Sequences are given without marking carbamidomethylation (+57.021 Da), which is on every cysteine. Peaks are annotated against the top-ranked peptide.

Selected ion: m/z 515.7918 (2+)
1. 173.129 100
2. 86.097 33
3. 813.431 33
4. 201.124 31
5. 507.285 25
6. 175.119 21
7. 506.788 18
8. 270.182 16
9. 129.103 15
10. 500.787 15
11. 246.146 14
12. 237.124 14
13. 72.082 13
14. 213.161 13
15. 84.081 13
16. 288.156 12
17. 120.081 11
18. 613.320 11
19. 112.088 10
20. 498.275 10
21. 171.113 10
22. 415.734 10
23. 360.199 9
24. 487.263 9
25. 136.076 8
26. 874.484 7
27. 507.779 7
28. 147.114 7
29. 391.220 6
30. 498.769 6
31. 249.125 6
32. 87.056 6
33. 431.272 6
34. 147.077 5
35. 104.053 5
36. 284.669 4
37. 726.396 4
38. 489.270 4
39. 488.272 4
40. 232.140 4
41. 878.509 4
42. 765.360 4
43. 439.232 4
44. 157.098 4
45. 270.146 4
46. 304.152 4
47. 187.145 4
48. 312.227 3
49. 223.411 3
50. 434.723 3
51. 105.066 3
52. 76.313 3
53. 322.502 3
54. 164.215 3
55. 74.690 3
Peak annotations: [(175.119, "y1 +R"), (232.140, "y2 +G"), (360.199, "y3 +Q"), (415.734, "y7^2"), (201.124, "b2 +SI"), (288.156, "b3 +S"), (613.320, "y5-NH3"), (726.396, "y6-NH3"), (813.431, "y7-NH3"), (270.146, "b3-H2O"), (391.220, "b7-H2O^2"), (173.129, "a2"), (506.788, "p-H2O^2"), (86.097, "imm(L/I)"), (87.056, "imm(N)"), (112.088, "imm(R-NH3)")]
Best hit: SISLNRQGR (98%)
Elemental formula: C41H75N17O14; Cleavages seen: 5 of 8; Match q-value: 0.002; Taxon: Staphylococcus aureus; Observed mass: 1029.569 Da

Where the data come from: The sample was obtained from Staphylococcus aureus. Experimental condition: material: cytoplasmic proteins; method: label-free nanoLC-MS/MS. Digested with trypsin.